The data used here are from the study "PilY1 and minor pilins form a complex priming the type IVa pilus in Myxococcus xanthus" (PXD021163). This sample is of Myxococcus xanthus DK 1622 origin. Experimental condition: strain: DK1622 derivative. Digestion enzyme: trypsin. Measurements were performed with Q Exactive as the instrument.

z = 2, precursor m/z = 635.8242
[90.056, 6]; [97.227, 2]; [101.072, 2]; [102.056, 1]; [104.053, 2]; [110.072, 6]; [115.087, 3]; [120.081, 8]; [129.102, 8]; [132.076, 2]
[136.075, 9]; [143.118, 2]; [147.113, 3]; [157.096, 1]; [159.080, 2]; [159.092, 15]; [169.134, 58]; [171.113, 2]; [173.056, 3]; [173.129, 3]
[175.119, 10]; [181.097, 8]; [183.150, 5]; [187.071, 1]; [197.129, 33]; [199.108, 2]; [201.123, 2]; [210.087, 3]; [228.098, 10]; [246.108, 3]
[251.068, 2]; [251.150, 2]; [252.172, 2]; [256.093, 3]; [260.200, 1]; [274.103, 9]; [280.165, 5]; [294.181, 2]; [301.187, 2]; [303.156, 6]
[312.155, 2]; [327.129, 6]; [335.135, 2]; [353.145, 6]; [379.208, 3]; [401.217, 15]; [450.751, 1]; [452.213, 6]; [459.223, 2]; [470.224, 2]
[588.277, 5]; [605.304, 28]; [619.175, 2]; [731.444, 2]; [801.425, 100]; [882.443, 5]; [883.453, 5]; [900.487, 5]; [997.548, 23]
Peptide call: DGTPVPVPEGFR
Confidence in the match: 99%
Chemical formula: C57H87N15O18
Calculated mass: 1269.6354 Da
Mass error: -1.2 ppm
Explained intensity: 73%
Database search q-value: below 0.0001
Source protein: Lipoprotein (MXAN_6381, Q1CYL8)
Position in protein: 214-225
Order taken from the database: D1-G2, P6-V7, P8-E9, G10-F11
Peak identities:
102.056	Imm-E
120.081	Imm-F
169.134	internal PV-CO
171.113	internal TP-CO
173.056	b2
175.119	y1
181.097	internal TP-H2O
187.071	internal EG
197.129	internal PV
199.108	internal TP
246.108	a3
256.093	b3-H2O
274.103	b3
294.181	internal PVP
353.145	b4-H2O
379.208	y3
401.217	y7²⁺
450.751	y8²⁺
452.213	b5-H2O
470.224	b5
588.277	y5-NH3
605.304	y5
801.425	y7
900.487	y8
997.548	y9